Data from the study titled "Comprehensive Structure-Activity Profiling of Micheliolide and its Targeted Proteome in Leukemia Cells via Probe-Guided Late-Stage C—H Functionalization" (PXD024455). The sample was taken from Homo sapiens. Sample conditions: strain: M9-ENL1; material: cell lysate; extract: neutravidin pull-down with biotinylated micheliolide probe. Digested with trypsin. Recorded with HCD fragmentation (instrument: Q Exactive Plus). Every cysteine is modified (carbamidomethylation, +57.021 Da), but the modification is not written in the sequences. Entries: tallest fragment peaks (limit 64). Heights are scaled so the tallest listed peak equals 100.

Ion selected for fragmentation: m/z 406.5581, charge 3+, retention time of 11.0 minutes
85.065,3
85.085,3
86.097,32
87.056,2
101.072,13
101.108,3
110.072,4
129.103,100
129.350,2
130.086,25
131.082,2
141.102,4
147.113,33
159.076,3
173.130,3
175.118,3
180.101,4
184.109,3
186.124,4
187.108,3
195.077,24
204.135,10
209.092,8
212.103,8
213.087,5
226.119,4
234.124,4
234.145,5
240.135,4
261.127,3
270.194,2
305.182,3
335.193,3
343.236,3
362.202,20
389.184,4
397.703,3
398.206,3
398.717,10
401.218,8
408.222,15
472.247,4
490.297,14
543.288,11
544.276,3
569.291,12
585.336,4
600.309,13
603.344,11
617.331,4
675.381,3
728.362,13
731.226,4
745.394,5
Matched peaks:
- y1, 147.113
- y2, 204.135
- y3, 305.182
- y4, 362.202
- y5, 490.297
- y7, 675.381
- b2, 270.194
- b4, 472.247
- b5, 543.288
- b6, 600.309
- b7, 728.362
- y1-H2O, 129.103
- y1-NH3, 130.086
- y2-H2O, 186.124
- y2-NH3, 187.108
- y9-H2O(2+), 408.222
- y11-NH3(2+), 544.276
- b3-H2O(2+), 184.109
- int SA-CO, 131.082
- int SA, 159.076
- immonium L/I, 86.097
- immonium Q, 101.072
- immonium K, 101.108
Candidate peptides:
1. IRDSAGQKGTGK (prob. 0.99)
Precursor error: +0.1 ppm | Explained intensity: 67% | Bonds covered: 9 of 11 | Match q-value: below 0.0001 | Protein match: 6-phosphogluconate dehydrogenase, decarboxylating (PGD, P52209) | Position in protein: 254-265 | Protein's organism: Homo sapiens | Neutral mass: 1216.652 Da | Order taken from the database: I1-R2, D3-S4